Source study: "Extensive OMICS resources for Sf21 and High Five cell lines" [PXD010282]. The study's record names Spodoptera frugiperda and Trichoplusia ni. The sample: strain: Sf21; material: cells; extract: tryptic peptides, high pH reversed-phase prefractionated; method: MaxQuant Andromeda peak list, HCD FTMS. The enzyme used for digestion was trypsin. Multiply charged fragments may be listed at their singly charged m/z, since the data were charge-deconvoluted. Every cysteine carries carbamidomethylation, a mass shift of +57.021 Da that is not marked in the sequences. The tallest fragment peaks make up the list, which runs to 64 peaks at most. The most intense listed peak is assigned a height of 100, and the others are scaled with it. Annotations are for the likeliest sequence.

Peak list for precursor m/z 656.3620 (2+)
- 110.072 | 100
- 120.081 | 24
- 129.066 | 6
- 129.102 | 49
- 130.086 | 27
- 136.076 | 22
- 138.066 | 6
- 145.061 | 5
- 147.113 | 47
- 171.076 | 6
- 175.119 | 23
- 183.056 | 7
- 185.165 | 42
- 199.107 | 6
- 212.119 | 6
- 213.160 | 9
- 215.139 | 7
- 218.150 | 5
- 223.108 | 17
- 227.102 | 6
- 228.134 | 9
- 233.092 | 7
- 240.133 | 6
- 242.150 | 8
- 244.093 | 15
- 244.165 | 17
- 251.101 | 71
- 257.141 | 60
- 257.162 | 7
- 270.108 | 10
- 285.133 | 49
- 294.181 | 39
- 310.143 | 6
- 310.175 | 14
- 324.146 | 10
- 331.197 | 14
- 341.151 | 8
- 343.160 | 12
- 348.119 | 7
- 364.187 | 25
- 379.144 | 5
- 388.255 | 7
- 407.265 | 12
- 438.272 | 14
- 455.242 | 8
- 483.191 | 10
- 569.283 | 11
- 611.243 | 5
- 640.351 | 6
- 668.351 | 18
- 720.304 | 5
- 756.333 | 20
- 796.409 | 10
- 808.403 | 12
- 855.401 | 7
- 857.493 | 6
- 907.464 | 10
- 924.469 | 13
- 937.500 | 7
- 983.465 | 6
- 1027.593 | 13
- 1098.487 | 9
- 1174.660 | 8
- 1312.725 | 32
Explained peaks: 110.072 is H immonium, 257.141 is a2+, 285.133 is b2+, 129.102 is y1-H2O+, 147.113 is y1+, 130.086 is y1-NH3+, 120.081 is F immonium, 668.351 is b6+, 924.469 is b8+, 1027.593 is y9+, 569.283 is b5+, 324.146 is b3-H2O+, 796.409 is b7+, 1174.660 is y10+, 455.242 is b4+, 257.162 is y2-H2O+, 388.255 is y3+, 857.493 is y7+
Putative peptide: HFGINVQQLQK
ID confidence: very strong
PTMs: none
Molecular formula: C59H94N18O16
Matched intensity: 44%
Backbone bonds with an ion: 8 of 10
Measured neutral mass: 1310.709 Da
Stretches of unproven order: G3-I4, L9-Q10